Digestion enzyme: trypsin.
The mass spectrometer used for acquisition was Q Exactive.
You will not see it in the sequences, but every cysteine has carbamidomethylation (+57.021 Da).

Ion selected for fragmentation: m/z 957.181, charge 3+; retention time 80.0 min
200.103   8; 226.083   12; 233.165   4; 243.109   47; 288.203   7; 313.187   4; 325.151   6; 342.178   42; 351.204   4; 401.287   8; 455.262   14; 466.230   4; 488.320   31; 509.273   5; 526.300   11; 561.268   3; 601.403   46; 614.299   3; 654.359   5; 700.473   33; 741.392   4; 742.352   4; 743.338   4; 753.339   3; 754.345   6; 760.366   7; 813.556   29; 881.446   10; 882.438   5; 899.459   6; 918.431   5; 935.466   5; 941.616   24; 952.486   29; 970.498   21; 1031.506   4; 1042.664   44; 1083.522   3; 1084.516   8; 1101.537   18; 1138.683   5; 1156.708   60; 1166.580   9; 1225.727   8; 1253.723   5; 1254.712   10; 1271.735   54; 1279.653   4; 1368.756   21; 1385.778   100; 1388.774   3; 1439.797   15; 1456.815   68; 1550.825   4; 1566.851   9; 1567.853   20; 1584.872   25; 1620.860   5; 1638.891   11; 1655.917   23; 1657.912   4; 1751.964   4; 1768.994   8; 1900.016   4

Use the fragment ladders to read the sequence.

Taking the precursor at m/z 957.181 with its charge of 3+, we get a neutral mass of 2868.521 Da.

y fragments, read from the C-terminus, starting with one water and one proton (19.018):
y2 288.203: +269.185 = a gap that fits L/I + R (order open)
y3 401.287: +113.084 = L/I
y4 488.320: +87.033 = S
y5 601.403: +113.083 = L/I
y6 700.473: +99.070 = V
y7 813.556: +113.083 = L/I
y8 941.616: +128.060 = Q
y9 1042.664: +101.048 = T
y10 1156.708: +114.044 = N
y11 1271.735: +115.027 = perhaps D
y12 1385.778: +114.043 = N
y13 1456.815: +71.037 = A
y14 1584.872: +128.057 = Q
y15 1655.917: +71.045 = A
y16 1768.994: +113.077 = L/I
The whole peptide (MH+) lies 1100.53 above the last y ion, matching unidentified residues

b ladder as read from the N-terminus, with a proton (1.007) as the base:
b2 243.109: +242.102 = a gap that fits N + Q (order open)
b3 342.178: +99.069 = V
b4 455.262: +113.084 = L/I
b5 526.300: +71.038 = A
b6 654.359: +128.059 = Q
b7 741.392: +87.033 = S
b9 899.459: +158.067 = a gap that fits A + S, or G + T (order open)
b10 970.498: +71.039 = A
b11 1101.537: +131.039 = M

Reading, N- to C-terminus: (242.102 Da)VLAQS(158.067 Da)AMLAQAN(115.027 Da)NTQLVLSL(269.185 Da) (unresolved stretches are given as masses). Leu and Ile weigh the same, so both are written L.

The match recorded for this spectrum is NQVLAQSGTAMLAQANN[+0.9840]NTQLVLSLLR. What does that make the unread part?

Gap 242.102 -> NQ (242.102)
Gap 158.067 -> GT (158.069)
Gap 115.027 -> N[+0.9840] (115.027)
Gap 269.185 -> LR (269.185)
Whole peptide: calculated 2868.513 Da, measured 2868.521.

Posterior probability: 0.98
Assignments: 288.203 y2+, 401.287 y3+, 488.320 y4+, 601.403 y5+, 700.473 y6+, 813.556 y7+, 941.616 y8+, 1042.664 y9+, 1156.708 y10+, 1271.735 y11+, 1385.778 y12+, 1456.815 y13+, 1584.872 y14+, 1655.917 y15+, 1768.994 y16+, 243.109 b2+, 342.178 b3+, 455.262 b4+, 526.300 b5+, 654.359 b6+, 741.392 b7+, 899.459 b9+, 970.498 b10+, 1101.537 b11+, 1253.723 y11-H2O+, 1254.712 y11-NH3+, 1368.756 y12-NH3+, 1439.797 y13-NH3+, 1566.851 y14-H2O+, 1567.853 y14-NH3+, 1638.891 y15-NH3+, 1751.964 y16-NH3+, 226.083 b2-NH3+, 325.151 b3-NH3+, 509.273 b5-NH3+, 881.446 b9-H2O+, 882.438 b9-NH3+, 952.486 b10-H2O+, 1083.522 b11-H2O+, 1084.516 b11-NH3+, 200.103 internal AQ, 313.187 internal LAQ